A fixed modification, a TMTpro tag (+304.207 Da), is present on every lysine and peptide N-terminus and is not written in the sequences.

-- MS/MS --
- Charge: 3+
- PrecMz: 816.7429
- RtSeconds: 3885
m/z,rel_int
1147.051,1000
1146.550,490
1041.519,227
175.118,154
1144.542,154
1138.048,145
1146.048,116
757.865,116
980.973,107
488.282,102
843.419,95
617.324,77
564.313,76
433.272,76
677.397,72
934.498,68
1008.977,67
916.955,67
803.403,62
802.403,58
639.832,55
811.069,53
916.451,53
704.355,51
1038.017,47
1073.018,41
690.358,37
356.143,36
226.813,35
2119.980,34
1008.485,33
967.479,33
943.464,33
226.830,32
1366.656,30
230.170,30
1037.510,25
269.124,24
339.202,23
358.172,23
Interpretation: QMLQEMGREPTPEELAER (very strong)
Modifications: only the fixed ones
Molecular formula: C96[13C]7H171N27[15N]2O35S2
Precursor mass error: -1.7 ppm
Backbone bonds with an ion: 11 of 17
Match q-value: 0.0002
Observed mass: 2447.207 Da
Residues the ladder does not order: Q4-E5, M6-R8, P10-T11, P12-E13, A16-E17
Marked peaks:
y1 175.12
internal-PEE 356.14
y3-17 358.17
b1 433.27
y4 488.28
b2 564.31
y5 617.32
b8(2+) 639.83
b3 677.40
b9(2+) 704.36
y13(2+) 757.87
b11(2+) 803.40
precursor-17(3+) 811.07
y7 843.42
b13(2+) 916.45
b13(2+) iso1 916.96
b5 934.50
b14(2+) 980.97
y17(2+) 1008.49
b15(2+) 1037.51
b15(2+) iso1 1038.02
y9 1041.52
y12-17 1366.66

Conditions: Protease for the digest: trypsin. Spectrometer: Orbitrap Fusion Lumos.